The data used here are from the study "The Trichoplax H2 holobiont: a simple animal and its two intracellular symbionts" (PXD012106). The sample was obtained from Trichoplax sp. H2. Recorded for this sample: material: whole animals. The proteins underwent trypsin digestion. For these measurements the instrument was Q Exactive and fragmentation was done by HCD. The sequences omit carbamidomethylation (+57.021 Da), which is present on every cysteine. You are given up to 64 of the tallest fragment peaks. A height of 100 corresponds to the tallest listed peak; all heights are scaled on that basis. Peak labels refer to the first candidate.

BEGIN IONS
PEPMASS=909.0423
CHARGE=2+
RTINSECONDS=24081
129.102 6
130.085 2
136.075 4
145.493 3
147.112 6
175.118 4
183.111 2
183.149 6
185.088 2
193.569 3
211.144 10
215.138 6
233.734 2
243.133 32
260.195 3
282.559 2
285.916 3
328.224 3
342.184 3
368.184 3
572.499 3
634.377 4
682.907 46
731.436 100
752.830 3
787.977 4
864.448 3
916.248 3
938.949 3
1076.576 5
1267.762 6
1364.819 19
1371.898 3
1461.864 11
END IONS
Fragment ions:
y(1): 147.112
y(2): 260.195
y(12): 1267.762
y(12)(2+): 634.377
y(13): 1364.819
y(13)(2+): 682.907
y(14): 1461.864
y(14)(2+): 731.436
y(15)(2+): 787.977
b(2): 243.133
y(1)-18: 129.102
y(1)-17: 130.085
a(2): 215.138
a(3): 328.224
int. LP-28: 183.149
int. LP: 211.144
Match: LELPPPAENILSIGLLK
ID confidence: probable
Other possibilities: none found
Calculated monoisotopic mass: 1816.0710 Da; Precursor mass error: -0.5 ppm; Explained intensity: 83%; Backbone bonds with an ion: 6 of 16; Protein: Ropporin-1-like protein (TRIADDRAFT_60293, B3S7U1); Protein positions: 66-82; Residues whose order the peaks leave open: L1-E2, P6-L15